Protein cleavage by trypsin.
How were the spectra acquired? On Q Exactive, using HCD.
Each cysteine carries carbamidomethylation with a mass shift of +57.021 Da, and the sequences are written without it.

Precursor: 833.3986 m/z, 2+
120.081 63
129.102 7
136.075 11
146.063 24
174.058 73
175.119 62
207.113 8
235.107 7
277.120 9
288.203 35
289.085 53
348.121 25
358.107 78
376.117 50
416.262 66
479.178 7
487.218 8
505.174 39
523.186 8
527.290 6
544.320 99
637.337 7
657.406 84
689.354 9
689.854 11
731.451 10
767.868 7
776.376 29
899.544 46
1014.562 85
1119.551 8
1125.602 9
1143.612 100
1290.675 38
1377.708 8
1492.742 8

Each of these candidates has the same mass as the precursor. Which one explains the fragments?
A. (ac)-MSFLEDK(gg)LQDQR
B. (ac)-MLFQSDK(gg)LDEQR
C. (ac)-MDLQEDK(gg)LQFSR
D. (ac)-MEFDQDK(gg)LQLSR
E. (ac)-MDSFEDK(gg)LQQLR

Which one? E, (ac)-MDSFEDK(gg)LQQLR.

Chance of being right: 99%
Peak labels:
175.119	y1
288.203	y2
416.262	y3
544.320	y4
657.406	y5
899.544	y6
1014.562	y7
1143.612	y8
1290.675	y9
1377.708	y10
689.354	y10^2
1492.742	y11
174.058	b1
289.085	b2
376.117	b3
523.186	b4
527.290	y4-17
1125.602	y8-18
637.337	y9-17^2
358.107	b3-18
505.174	b4-18
146.063	a1
348.121	a3
207.113	int. SF-28
235.107	int. SF
277.120	int. FE
479.178	int. DSFE
487.218	int. EDK(gg)
120.081	imm F
689.854	y10^2 13C